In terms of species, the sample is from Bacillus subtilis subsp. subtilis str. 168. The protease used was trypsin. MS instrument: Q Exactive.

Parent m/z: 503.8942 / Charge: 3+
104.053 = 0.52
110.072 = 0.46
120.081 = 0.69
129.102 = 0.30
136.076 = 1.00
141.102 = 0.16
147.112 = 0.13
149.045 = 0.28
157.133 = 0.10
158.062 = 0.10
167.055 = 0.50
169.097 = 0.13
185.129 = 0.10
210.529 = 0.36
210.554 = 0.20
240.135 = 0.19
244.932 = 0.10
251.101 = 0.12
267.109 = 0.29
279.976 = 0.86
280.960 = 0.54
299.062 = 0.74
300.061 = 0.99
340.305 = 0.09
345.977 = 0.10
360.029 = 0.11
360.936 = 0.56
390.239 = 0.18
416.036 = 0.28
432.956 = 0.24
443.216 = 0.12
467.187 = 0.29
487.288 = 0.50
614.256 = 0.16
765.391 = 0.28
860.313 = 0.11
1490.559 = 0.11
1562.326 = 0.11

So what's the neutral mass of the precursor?
Computed: 1508.661 Da. Method: (m/z − 1.00728) × 3.

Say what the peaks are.
147.112 -> y1 +K | 390.239 -> y4 +AAT | 487.288 -> y5 +P | 267.109 -> b2 +HE | 467.187 -> b4 +AE | 614.256 -> b5 +F | 860.313 -> b7 +MD | 129.102 -> y1-H2O | 240.135 -> internal PAA | 104.053 -> immonium M | 110.072 -> immonium H | 120.081 -> immonium F | 136.076 -> immonium Y

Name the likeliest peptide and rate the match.
HEAEFMDYPAATK (confidence 0.99)

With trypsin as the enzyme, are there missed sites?
It has none.

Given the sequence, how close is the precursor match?
Calculated m/z: 503.8941; error: +0.1 ppm.

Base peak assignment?
Ion: immonium Y. m/z: 136.076. Corresponds to the immonium ion of tyrosine.

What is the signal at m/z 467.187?
At m/z 467.187: b4, corresponding to the first 4 residues (HEAE), charge 1+.